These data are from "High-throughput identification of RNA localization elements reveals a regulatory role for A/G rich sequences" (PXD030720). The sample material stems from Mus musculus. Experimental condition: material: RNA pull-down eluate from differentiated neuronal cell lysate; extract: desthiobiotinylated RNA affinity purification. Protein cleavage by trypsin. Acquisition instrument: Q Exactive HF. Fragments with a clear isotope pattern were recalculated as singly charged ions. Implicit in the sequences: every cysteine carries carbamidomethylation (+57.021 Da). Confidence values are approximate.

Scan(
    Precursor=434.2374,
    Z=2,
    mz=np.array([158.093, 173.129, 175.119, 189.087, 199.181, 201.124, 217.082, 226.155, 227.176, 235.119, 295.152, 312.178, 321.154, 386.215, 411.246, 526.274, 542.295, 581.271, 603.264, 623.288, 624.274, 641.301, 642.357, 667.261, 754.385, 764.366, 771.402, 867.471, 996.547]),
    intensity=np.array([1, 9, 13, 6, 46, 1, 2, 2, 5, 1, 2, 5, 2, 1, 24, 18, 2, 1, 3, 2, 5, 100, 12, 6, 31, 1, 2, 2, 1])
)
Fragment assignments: y1 175.119; y2 312.178; y3 411.246; y4 526.274; y5 641.301; y5(2+) 321.154; y6 754.385; b2 227.176; y1-NH3 158.093; y2-NH3 295.152; y5-H2O 623.288; y5-NH3 624.274; a2 199.181; p 867.471
Rank 1: LIDDVHR (confident, 99%)
Formula: C37H62N12O12; Calculated mass: 866.4610 Da; Mass error: -0.9 ppm; Cleavages seen: 6 of 6; Protein match: Signal recognition particle receptor subunit alpha (Srpra, Q9DBG7); Protein positions: 82-88; Protein's organism: Mus musculus; Neutral mass: 866.460 Da